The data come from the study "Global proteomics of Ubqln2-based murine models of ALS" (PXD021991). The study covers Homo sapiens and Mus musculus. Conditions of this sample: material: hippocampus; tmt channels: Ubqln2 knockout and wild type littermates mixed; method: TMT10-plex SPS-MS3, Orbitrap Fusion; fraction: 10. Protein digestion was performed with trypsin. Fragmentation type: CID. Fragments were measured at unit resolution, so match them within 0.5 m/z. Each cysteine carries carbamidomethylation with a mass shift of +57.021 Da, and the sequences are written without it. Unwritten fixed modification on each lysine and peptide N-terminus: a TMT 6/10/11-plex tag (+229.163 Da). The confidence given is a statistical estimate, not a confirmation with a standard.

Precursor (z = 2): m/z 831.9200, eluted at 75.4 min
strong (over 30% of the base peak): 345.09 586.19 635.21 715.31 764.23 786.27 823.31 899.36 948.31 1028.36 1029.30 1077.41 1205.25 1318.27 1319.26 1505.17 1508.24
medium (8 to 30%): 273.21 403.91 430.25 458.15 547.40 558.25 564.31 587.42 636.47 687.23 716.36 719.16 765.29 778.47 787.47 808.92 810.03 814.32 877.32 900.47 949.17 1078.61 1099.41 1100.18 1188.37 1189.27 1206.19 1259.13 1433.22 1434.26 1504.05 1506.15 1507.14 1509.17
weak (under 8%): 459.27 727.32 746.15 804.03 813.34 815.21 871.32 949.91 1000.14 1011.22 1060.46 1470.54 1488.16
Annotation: 635.21 y5 | 786.27 b5 | 1028.36 b7 | 715.31 b4 | 345.09 b1 | 899.36 b6 | 948.31 y8 | 1205.25 y10 | 586.19 b3 | 764.23 y6 | 1077.41 y9 | 1029.30 b7 iso1 | 949.17 y8 iso1 | 1099.41 b8 | 458.15 b2 | 877.32 y7 | 1206.19 y10 iso1 | 1078.61 y9 iso1 | 900.47 b6 iso1 | 716.36 b4 iso1 | 430.25 a2 or y7-H2O 2+ | 564.31 y4 | 558.25 a3 | 1188.37 y10-NH3 | 765.29 y6 iso1 | 687.23 a4 | 1189.27 y10-NH3 iso1 | 746.15 y6-H2O | 1060.46 y9-NH3 | 459.27 b2 iso1 | 871.32 a6 | 1470.54 b11-H2O
Peptide matches:
1. DIQEALEACQTR, 0.99
Molecular formula: C65[13C]4H116N19[15N]O25S
Calculated monoisotopic mass: 1661.8246 Da
Precursor mass error: +0.5 ppm
Backbone bonds with an ion: 8 of 11
Observed mass: 1661.825 Da
Residues the ladder does not order: C9-R12